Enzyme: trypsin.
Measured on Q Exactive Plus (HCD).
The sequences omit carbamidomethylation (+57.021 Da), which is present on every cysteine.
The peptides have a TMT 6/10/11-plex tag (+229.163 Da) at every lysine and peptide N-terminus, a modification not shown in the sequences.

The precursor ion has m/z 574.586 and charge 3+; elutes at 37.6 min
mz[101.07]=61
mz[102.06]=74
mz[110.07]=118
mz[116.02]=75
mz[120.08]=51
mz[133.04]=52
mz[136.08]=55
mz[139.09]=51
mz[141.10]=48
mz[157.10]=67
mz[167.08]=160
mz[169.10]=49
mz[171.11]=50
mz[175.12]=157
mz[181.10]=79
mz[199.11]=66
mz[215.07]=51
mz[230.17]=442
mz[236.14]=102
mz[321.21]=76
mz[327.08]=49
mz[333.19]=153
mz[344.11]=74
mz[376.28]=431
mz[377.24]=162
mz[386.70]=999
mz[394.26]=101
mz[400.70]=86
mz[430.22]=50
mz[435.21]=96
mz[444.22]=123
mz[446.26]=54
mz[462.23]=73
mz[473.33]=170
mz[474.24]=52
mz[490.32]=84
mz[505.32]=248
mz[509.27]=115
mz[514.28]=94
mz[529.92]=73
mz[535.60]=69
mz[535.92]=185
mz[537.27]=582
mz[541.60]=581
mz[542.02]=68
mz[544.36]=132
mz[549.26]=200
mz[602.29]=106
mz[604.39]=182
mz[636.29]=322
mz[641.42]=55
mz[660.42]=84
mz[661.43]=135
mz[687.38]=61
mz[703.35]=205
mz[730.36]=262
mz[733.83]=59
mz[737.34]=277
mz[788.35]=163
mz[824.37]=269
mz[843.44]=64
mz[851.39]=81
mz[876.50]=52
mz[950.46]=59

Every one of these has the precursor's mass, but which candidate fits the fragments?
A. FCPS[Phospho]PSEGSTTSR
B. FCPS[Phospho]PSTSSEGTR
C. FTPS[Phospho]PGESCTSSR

(B)
Looking at matched b and y ions, we get 5 for A, 9 for B and 2 for C.

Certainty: 0.99
Fragment annotation: 175.12: y1; 333.19: y3; 462.23: y4; 549.26: y5; 636.29: y6; 737.34: y7; 824.37: y8; 377.24: b1; 537.27: b2; 444.22: y4-H2O; 703.35: b4-H3PO4; 509.27: a2; 102.06: imm E; 120.08: imm F; 133.04: imm C(cam); 230.17: tag ion
Apparently also in the isolation window: DEQQINSAVEK, 3+, precursor 573.65. Ions: 376.28: y1; 474.24: b2; 505.32: y2; 602.29: b3; 730.36: b4; 843.44: b5; 876.50: y6